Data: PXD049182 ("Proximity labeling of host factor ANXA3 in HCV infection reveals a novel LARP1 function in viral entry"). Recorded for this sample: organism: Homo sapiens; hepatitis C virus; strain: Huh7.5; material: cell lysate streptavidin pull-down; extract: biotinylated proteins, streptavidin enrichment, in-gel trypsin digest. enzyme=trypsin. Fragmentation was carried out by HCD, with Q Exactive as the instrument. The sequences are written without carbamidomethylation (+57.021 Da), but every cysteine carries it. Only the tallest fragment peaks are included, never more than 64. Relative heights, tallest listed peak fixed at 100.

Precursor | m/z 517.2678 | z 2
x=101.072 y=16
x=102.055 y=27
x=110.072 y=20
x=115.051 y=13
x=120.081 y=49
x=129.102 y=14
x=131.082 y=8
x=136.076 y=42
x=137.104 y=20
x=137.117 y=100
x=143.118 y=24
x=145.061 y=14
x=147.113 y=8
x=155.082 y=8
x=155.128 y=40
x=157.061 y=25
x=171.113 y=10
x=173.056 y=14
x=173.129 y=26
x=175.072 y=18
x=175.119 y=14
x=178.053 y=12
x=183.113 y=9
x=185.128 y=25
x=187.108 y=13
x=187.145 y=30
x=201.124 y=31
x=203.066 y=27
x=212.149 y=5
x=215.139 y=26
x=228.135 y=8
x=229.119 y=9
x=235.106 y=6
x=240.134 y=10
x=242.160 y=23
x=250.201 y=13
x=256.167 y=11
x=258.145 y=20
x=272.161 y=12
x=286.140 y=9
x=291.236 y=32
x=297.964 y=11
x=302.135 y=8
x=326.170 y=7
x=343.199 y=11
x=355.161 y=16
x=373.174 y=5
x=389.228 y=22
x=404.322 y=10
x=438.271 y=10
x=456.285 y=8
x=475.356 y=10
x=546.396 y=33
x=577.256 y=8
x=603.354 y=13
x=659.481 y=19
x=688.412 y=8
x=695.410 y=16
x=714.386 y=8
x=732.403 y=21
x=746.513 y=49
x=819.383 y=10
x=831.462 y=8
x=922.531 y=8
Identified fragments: y(1) = 155.128, y(2) = 242.160, y(3) = 389.228, y(5) = 603.354, y(6) = 732.403, y(7) = 831.462, b(2) = 203.066, b(3) = 302.135, y(1)-H2O = 137.117, y(6)-H2O = 714.386, a(2) = 175.072, imm. E = 102.055, imm. F = 120.081
Candidates:
1. SDVETIFSK(+8) - 0.99
Modifications: a heavy SILAC label on K9
Molecular formula: C39[13C]6H72N8[15N]2O17
Theoretical neutral mass: 1032.5219 Da
Intensity explained: 31%
Backbone bonds with an ion: 6 of 8
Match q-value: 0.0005
Protein: RNA-binding protein Raly (RALY, Q9UKM9)
Neutral mass: 1032.521 Da